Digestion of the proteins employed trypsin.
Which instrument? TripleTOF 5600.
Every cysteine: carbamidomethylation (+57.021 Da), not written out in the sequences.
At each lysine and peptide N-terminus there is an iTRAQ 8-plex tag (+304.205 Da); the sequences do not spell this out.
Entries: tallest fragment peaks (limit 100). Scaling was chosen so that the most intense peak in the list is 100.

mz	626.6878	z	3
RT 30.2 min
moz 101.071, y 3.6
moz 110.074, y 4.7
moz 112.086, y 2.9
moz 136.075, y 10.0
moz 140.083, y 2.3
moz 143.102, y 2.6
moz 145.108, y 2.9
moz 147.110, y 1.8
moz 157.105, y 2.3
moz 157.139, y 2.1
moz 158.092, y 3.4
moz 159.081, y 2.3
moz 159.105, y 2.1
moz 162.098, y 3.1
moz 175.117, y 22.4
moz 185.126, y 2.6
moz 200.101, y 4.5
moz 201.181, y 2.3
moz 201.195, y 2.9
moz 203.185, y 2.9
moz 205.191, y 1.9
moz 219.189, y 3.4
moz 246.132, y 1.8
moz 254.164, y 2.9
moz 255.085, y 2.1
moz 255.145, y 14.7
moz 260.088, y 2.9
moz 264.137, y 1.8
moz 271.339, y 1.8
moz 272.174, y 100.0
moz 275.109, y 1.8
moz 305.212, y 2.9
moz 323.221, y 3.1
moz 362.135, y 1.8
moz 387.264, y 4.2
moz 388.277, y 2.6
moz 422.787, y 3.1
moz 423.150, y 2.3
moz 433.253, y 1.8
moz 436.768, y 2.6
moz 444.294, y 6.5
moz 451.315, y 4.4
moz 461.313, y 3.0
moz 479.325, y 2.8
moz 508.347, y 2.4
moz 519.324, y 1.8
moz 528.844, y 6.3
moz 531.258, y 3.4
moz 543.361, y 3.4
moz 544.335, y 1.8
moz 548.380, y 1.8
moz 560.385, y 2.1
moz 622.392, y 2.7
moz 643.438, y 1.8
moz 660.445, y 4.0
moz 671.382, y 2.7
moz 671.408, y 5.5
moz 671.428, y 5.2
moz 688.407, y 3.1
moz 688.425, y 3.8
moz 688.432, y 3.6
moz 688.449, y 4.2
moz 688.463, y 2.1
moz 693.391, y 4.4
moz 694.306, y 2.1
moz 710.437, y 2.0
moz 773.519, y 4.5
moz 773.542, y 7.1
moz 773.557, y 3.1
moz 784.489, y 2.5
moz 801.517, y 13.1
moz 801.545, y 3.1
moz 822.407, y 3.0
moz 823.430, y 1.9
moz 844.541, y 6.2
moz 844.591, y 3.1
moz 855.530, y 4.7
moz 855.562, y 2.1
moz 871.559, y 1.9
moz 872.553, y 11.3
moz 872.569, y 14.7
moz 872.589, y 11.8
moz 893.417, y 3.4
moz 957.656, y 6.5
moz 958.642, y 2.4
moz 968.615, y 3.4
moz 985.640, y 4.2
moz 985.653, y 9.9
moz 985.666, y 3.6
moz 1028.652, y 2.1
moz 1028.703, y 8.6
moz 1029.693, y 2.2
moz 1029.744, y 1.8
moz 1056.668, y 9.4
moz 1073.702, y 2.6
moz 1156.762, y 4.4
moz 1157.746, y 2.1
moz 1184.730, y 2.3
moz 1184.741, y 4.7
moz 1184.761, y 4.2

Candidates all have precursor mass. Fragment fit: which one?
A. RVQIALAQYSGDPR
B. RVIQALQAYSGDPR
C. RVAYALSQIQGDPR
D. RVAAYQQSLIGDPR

A, sequence RVQIALAQYSGDPR. In terms of matched b and y ions, the counts are 14 for A, 11 for B, 4 for C and 4 for D.

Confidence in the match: 0.99
Peak annotations:
* 272.174 = y_2
* 175.117 = y_1
* 255.145 = y_2-NH3
* 872.569 = b_5
* 801.517 = b_4
* 136.075 = Imm-Y
* 1056.668 = b_7
* 957.656 = a_6
* 528.844 = b_7^2+
* 671.408 = b_3-NH3
* 1184.741 = b_8
* 855.530 = b_5-NH3
* 200.101 = internal AQ
* 688.449 = b_3
* 985.640 = b_6
* 660.445 = a_3
* 101.071 = Imm-Q
* 893.417 = y_8
* 968.615 = b_6-NH3
* 158.092 = y_1-NH3
* 531.258 = y_5
* 543.361 = b_2-NH3
* 461.313 = b_1
* 112.086 = Imm-R-NH3
* 260.088 = internal SGD
* 305.212 = whole tag
* 185.126 = internal IA
* 784.489 = b_4-NH3
* 423.150 = internal YSGD
* 560.385 = b_2
* 694.306 = y_6